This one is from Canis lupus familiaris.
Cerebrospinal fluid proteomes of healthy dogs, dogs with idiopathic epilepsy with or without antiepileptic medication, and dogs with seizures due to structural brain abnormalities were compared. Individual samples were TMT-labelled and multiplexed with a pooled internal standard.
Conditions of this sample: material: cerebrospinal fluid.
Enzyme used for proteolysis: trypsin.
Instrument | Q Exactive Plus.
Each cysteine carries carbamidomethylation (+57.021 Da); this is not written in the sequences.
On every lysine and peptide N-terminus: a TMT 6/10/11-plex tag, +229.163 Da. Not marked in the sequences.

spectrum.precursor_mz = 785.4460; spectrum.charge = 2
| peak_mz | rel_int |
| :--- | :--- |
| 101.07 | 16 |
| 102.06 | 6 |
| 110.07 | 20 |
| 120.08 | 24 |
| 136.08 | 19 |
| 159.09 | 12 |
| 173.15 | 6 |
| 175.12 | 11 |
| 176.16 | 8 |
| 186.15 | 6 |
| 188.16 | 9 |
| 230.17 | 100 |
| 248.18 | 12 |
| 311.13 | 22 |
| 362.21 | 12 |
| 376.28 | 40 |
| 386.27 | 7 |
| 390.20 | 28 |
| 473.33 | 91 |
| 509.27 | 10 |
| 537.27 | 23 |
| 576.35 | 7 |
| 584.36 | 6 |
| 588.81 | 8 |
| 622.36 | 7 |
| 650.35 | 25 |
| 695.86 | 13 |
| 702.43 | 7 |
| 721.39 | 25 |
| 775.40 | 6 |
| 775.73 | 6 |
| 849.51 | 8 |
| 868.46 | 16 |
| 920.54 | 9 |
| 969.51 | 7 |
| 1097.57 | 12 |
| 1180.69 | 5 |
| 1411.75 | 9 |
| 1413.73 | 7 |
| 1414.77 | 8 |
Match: CFLAFTQPK [99%]
PTMs: only the fixed ones; Precursor error: -1.0 ppm; Explained intensity: 69%; Cleavages seen: 8 of 8; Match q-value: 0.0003; From protein: C-type lectin domain family 3 member B (CLEC3B, A0A8C0N269); Taxon: Canis lupus; Observed mass: 1568.877 Da; Residues whose order the peaks leave open: none
Explained peaks: y1 = 376.28, y2 = 473.33, y4 = 702.43, y6 = 920.54, y8 = 1180.69, b1 = 390.20, b2 = 537.27, b3 = 650.35, b4 = 721.39, b5 = 868.46, b6 = 969.51, b7 = 1097.57, y3-NH3 = 584.36, a1 = 362.21, a2 = 509.27, a3 = 622.36, immonium Q = 101.07, immonium F = 120.08, tag ion = 230.17